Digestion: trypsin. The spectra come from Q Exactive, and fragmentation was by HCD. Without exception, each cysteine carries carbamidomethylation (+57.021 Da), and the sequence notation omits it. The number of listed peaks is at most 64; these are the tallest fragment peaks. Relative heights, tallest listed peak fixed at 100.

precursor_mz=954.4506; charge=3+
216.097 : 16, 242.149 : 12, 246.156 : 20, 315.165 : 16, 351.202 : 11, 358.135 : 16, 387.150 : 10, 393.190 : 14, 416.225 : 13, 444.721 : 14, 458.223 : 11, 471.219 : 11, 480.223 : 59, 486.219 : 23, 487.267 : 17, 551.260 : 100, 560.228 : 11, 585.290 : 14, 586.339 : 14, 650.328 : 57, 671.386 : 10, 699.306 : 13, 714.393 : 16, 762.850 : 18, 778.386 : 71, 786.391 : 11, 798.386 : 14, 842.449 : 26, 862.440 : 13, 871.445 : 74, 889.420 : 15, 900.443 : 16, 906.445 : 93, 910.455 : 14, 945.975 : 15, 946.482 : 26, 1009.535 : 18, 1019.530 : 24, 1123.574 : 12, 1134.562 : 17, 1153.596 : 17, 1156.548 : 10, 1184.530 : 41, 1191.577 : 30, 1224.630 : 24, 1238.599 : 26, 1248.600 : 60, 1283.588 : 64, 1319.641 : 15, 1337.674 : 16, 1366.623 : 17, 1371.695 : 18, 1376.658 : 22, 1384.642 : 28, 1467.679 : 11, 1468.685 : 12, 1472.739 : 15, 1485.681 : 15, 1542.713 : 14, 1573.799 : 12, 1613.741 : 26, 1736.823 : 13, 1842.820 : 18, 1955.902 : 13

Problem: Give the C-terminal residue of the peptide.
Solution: R, arginine.

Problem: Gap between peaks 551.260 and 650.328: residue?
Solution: The gap comes to 99.068. The residue that fits is valine (V), residue mass 99.068.

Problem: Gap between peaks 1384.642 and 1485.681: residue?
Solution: The spacing of 101.039 matches threonine (T), whose residue mass is 101.048.

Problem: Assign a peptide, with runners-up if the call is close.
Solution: AAEDVVFGHEEVTTGAGGDIQQVASM(+15.99)AR, probability 99%

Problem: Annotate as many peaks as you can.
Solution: 246.16 [y2]; 393.19 [y3]; 480.22 [y4]; 551.26 [y5]; 650.33 [y6]; 778.39 [y7]; 906.45 [y8]; 1019.53 [y9]; 1134.56 [y10]; 1191.58 [y11]; 1248.60 [y12]; 1319.64 [y13]; 1376.66 [y14]; 387.15 [b4]; 486.22 [b5]; 585.29 [b6]; 1184.53 [b11]; 1283.59 [b12]; 1384.64 [b13]; 1485.68 [b14]; 1542.71 [b15]; 1613.74 [b16]; 1842.82 [b19]; 1955.90 [b20]; 416.23 [y4-CH4SO]; 714.39 [y7-CH4SO]; 842.45 [y8-CH4SO]; 889.42 [y8-NH3]; 444.72 [y8-H2O++]; 1366.62 [b13-H2O]; 1467.68 [b14-H2O]; 762.85 [b15-H2O++]; 458.22 [a5]; 242.15 [int. IQ]; 1468.69 [b14-H2O 13C]